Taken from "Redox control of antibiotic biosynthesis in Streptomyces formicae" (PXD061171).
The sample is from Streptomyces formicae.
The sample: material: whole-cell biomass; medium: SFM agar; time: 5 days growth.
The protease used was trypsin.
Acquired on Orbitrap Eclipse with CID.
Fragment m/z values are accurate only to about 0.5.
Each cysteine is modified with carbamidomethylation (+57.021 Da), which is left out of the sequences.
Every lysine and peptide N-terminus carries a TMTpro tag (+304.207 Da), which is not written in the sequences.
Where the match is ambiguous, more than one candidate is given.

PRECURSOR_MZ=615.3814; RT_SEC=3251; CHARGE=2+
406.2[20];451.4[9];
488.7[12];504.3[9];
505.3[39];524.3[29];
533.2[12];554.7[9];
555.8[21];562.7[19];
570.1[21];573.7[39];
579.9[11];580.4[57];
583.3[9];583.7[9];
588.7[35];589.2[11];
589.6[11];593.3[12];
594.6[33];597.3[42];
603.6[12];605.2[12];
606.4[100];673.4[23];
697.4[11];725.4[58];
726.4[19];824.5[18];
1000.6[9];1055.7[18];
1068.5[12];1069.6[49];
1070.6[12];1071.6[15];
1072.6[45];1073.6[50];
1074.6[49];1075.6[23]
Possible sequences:
1. TVPAPSVVR, 98%
Modified residues: only the fixed ones; Molecular formula: C49[13C]7H97N13[15N]2O15; Calculated monoisotopic mass: 1228.7464 Da; Error: +1.5 ppm; Bonds covered: 4 of 8; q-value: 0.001; From protein: HNH endonuclease family protein (KY5_2791c, A0A291Q7X5); Order taken from the database: P3-A4, P5-V8
Peak labels:
* 406.2 = b1
* 505.3 = b2
* 606.4 = p-H2O(2+)
* 673.4 = b4
* 725.4 = y7
* 726.4 = y7 13C
* 824.5 = y8
* 1055.7 = b8